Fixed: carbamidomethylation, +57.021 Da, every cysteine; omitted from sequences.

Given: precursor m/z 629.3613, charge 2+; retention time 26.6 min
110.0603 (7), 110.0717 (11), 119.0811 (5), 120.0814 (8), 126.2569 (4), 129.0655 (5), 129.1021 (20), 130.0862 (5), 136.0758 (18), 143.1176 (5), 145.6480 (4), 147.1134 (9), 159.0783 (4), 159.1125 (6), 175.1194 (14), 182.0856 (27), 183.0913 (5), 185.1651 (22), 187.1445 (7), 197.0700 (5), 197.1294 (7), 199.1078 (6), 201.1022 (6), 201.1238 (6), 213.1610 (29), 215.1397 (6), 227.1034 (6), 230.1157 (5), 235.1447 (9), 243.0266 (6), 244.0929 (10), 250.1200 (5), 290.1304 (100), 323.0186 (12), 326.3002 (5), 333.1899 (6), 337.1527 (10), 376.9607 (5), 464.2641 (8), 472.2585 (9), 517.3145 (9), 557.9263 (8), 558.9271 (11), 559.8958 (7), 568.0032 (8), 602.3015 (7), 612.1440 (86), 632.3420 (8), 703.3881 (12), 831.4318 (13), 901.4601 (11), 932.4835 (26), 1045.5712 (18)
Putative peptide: VLLTQADALASR
Chance of being right: 0.99
Next best: -
Monoisotopic mass: 1256.7089 Da; Mass error: -0.6 ppm; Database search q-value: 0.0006; Protein: LON peptidase N-terminal domain and RING finger protein 3 (LONRF3, Q496Y0); Residues: 69-80; Species: Homo sapiens; Order not shown by the fragments: V1-L2, A8-L9, A10-S11
Labelled peaks:
- b2, 213.1610
- y9, 932.4835
- a2, 185.1651
- y10, 1045.5712
- y1, 175.1194
- y8, 831.4318
- y7, 703.3881
- y5, 517.3145
- y6, 632.3420
- y3, 333.1899

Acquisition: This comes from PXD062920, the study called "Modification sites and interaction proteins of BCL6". Biological source: Homo sapiens. The study maps post-translational modification sites of the transcriptional repressor BCL6 and identifies its interacting proteins. BCL6 immunocomplexes were separated by gel, and the BCL6 band was excised and analysed by mass spectrometry. The sample: material: BCL6 immunocomplex gel band; extract: BCL6 immunoprecipitation, in-gel trypsin digest; treatment: bait: BCL6. The sample was digested using trypsin. Peptides were fragmented with HCD and the spectra were recorded on Orbitrap Fusion Lumos.